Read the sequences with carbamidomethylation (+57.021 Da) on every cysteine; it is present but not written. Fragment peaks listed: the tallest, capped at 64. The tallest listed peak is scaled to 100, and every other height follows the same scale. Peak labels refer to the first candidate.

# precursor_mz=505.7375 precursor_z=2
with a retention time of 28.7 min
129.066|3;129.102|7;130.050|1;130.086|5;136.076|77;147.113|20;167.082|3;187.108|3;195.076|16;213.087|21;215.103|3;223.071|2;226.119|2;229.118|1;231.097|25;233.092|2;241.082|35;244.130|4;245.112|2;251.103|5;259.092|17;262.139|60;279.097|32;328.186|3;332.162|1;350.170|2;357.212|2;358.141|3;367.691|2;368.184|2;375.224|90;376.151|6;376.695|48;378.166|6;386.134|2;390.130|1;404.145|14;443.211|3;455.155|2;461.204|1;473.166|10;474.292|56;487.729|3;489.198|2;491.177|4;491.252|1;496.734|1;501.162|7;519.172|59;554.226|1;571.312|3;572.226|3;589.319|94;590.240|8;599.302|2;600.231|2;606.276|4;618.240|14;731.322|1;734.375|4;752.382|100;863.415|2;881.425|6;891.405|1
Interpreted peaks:
- 147.11: y1
- 262.14: y2
- 375.22: y3
- 474.29: y4
- 589.32: y5
- 752.38: y6
- 376.70: y6^2
- 881.43: y7
- 259.09: b2
- 129.10: y1-18
- 130.09: y1-17
- 244.13: y2-18
- 245.11: y2-17
- 357.21: y3-18
- 571.31: y5-18
- 734.38: y6-18
- 367.69: y6-18^2
- 368.18: y6-17^2
- 863.42: y7-18
- 241.08: b2-18
- 404.15: b3-18
- 519.17: b4-18
- 618.24: b5-18
- 731.32: b6-18
- 231.10: a2
- 496.73: precursor-18^2
- 187.11: int DV-28
- 215.10: int DV
- 229.12: int LD
- 251.10: int YD-28
- 279.10: int YD
- 328.19: int DVL
- 378.17: int YDV
- 443.21: int DVLD
- 491.25: int YDVL
- 136.08: immonium Y
Candidate sequences:
  EEYDVLDK - confident, 99%
Formula: C44H67N9O18
Share of listed intensity explained: 87%
Cleavages seen: 7 of 7
Observed mass: 1009.460 Da

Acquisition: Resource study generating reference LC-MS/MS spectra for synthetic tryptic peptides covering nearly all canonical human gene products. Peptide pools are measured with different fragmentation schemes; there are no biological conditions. Experimental condition: run type: standard. Frag. method: HCD. Source: synthetic peptides.